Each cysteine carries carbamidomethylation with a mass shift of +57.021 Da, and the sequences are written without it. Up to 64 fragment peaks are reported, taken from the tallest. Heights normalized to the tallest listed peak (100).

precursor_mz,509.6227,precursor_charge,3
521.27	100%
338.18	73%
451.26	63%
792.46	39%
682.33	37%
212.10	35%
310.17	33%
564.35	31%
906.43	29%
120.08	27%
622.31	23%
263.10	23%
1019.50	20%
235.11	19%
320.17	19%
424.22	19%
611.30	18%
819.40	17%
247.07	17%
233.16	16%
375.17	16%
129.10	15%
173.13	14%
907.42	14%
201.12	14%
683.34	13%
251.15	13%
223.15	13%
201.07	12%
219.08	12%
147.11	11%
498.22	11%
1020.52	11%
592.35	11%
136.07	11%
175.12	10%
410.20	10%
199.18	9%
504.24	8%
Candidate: SIHIILDLTPNYK 99%
Formula: C71H115N17O20; Precursor mass error: -2.7 ppm; Bond coverage: 10 of 12; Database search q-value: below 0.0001; Source protein: Amino acid transporter heavy chain SLC3A2 (Slc3a2, Q794F9); Order not shown by the fragments: S1-I2, L6-D7
Fragment assignments: 129.10 = y1-H2O; 136.07 = imm Y; 147.11 = y1; 173.13 = a2; 201.12 = b2; 212.10 = int(PN); 223.15 = int(IH-CO); 251.15 = int(IH); 310.17 = y2; 320.17 = b3-H2O; 338.18 = b3; 375.17 = int(PNY); 424.22 = y3; 451.26 = b4; 504.24 = y4-NH3; 521.27 = y4; 564.35 = b5; 622.31 = y5; 792.46 = b7

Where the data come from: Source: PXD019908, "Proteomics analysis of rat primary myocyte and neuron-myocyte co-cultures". Source organism: Rattus norvegicus. The sample was digested using trypsin. MS/MS acquired on Q Exactive.